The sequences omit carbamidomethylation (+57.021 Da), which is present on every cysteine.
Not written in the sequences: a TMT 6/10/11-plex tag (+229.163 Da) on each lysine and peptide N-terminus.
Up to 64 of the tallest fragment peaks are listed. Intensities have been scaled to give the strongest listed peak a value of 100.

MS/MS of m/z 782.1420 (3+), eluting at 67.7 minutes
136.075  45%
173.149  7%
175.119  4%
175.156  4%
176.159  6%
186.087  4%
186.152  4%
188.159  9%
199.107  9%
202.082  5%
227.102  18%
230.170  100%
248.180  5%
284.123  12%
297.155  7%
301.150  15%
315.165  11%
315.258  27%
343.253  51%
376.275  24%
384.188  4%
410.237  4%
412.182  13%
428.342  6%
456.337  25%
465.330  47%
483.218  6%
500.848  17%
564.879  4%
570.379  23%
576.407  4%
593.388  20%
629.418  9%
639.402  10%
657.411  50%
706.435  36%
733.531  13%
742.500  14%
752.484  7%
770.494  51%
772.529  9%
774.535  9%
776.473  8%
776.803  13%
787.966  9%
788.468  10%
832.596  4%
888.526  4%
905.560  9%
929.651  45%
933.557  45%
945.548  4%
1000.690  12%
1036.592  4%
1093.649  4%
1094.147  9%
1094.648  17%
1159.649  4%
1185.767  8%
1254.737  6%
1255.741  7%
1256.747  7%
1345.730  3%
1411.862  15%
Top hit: LINSLYPEGQAPVKK (confidence 0.99)
Modified residues: only the fixed ones
Molecular formula: C100[13C]12H185N22[15N]3O28
Mass error: -4.0 ppm
Cleavages seen: 13 of 14
From protein: Transgelin-2 (Tagln2, Q9WVA4)
Location: 65-79
Neutral mass: 2343.404 Da
Order not shown by the fragments: P7-E8
Identified fragments: 376.275 = y1, 733.531 = y2, 832.596 = y3, 929.651 = y4, 465.330 = y4++, 1000.690 = y5, 500.848 = y5++, 564.879 = y6++, 1185.767 = y7, 593.388 = y7++, 1411.862 = y9, 706.435 = y9++, 787.966 = y10++, 343.253 = b1, 456.337 = b2, 570.379 = b3, 657.411 = b4, 770.494 = b5, 933.557 = b6, 1159.649 = b8, 639.402 = b4-H2O, 752.484 = b5-H2O, 315.258 = a1, 428.342 = a2, 629.418 = a4, 742.500 = a5, 905.560 = a6, 776.473 = precursor-NH3+++, 186.087 = int(GQ), 199.107 = int(PE-CO), 202.082 = int(NS), 227.102 = int(PE), 284.123 = int(PEG), 297.155 = int(QAP), 315.165 = int(INS), 412.182 = int(PEGQ), 483.218 = int(PEGQA), 136.075 = Y immonium, 230.170 = whole tag, 776.803 = precursor-NH3+++ M+1, 788.468 = y10++ M+1

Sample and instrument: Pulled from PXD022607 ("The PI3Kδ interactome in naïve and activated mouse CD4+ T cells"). Origin (species): Mus musculus. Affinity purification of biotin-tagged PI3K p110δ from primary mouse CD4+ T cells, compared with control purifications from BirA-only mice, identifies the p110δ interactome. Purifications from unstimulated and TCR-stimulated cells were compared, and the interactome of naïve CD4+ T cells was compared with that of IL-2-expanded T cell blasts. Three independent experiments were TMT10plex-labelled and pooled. The digesting enzyme was trypsin. Fragmentation by HCD; spectra measured on Q Exactive Plus.